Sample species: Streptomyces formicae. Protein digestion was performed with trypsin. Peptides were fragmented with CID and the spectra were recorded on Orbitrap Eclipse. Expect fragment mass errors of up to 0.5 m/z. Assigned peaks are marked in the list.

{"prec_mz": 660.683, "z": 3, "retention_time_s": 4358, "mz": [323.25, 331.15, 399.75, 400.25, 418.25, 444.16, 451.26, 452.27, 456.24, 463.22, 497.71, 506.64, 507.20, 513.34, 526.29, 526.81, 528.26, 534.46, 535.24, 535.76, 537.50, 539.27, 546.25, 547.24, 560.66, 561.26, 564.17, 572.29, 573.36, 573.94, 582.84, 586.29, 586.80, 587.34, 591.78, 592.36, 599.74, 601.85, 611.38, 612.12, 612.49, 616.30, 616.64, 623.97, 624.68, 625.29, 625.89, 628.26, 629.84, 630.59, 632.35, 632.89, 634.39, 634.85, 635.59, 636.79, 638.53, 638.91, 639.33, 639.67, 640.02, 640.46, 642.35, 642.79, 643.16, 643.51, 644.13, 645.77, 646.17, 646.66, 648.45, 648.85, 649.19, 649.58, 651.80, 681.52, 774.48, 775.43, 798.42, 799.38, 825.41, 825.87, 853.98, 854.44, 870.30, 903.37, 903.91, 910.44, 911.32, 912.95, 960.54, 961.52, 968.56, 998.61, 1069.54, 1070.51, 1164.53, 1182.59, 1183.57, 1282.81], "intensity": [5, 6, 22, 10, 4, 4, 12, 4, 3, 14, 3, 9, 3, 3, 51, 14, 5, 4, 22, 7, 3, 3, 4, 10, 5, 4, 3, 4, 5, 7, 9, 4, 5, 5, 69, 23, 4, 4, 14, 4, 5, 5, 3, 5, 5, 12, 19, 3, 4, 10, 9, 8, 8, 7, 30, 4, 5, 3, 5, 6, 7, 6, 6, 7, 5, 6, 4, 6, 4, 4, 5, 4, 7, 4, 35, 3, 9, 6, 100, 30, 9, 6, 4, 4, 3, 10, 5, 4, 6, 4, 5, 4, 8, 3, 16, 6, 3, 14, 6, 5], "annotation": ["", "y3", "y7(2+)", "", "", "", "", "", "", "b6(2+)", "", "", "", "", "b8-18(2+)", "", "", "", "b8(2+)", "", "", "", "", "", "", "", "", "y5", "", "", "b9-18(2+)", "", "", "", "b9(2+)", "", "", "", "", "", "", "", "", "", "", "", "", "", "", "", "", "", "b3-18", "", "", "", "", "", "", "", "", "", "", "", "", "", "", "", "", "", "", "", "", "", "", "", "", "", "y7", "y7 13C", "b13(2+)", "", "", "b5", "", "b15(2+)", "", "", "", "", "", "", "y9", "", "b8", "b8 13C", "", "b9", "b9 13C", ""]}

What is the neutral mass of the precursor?
From (m/z − 1.00728) × 3 we get 1979.027 Da.

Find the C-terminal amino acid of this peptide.
Arginine, i.e. R.

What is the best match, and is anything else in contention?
{"(tmtpro)-FAESDASGLPEQIGVR": 0.99}

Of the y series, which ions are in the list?
y3, y5, y7 and y9.